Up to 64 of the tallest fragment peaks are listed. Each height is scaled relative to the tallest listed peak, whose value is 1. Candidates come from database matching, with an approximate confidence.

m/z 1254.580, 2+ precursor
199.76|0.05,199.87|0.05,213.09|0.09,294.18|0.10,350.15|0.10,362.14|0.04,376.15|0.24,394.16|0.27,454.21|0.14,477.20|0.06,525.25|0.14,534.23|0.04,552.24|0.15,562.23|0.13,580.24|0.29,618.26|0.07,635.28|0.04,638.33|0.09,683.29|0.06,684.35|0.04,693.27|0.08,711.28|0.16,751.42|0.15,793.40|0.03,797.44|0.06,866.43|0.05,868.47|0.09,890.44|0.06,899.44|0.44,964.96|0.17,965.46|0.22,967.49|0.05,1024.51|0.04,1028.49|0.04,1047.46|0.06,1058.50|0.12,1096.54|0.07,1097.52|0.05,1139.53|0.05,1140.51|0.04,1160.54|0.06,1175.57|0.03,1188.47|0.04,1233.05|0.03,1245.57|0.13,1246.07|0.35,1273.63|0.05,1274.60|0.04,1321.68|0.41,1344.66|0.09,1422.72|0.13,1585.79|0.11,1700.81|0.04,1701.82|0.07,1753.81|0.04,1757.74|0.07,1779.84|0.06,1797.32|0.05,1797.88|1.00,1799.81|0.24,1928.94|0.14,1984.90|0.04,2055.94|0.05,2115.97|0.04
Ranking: {"ETYWMPDYTPKETDILAC[Carbamidomethyl]FK": 0.99}
Modifications: carbamidomethylation on C18 | Chemical formula: C115H166N24O35S2 | Theoretical neutral mass: 2507.1389 Da | Bond coverage: 16 of 19 | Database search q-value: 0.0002 | Observed mass: 2507.145 Da | Residues whose order the peaks leave open: E1-T2, P10-K11, F19-K20
Assignments:
- b(2)-H2O, 213.09
- y(2), 294.18
- YW internal, 350.15
- b(3)-H2O, 376.15
- b(3), 394.16
- y(3), 454.21
- PDYT internal, 477.20
- y(4), 525.25
- a(4), 552.24
- b(4)-H2O, 562.23
- b(4), 580.24
- y(5), 638.33
- a(5), 683.29
- PKETDI internal, 684.35
- b(5)-H2O, 693.27
- b(5), 711.28
- y(6), 751.42
- y(13) 2+, 793.40
- y(7), 866.43
- y(15)-H2O 2+, 890.44
- y(15) 2+, 899.44
- y(16) 2+, 964.96
- y(16) 2+ isotope, 965.46
- y(8), 967.49
- y(9), 1096.54
- y(18) 2+, 1139.53
- parent-H2O 2+, 1245.57
- parent-NH3 2+, 1246.07
- y(11), 1321.68
- y(12), 1422.72
- y(13), 1585.79
- y(14), 1700.81
- y(14) isotope, 1701.82
- b(14), 1757.74
- y(15)-H2O, 1779.84
- y(15), 1797.88

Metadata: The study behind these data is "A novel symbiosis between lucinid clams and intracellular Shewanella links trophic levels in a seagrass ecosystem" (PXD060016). Sample details: organism: Loripes orbiculatus with symbionts (Candidatus Thiodiazotropha taylori, Shewanella sp.); material: gill tissue; setting: intertidal seagrass sediment. Enzyme: trypsin. Peptides were fragmented with HCD and the spectra were recorded on Q Exactive HF.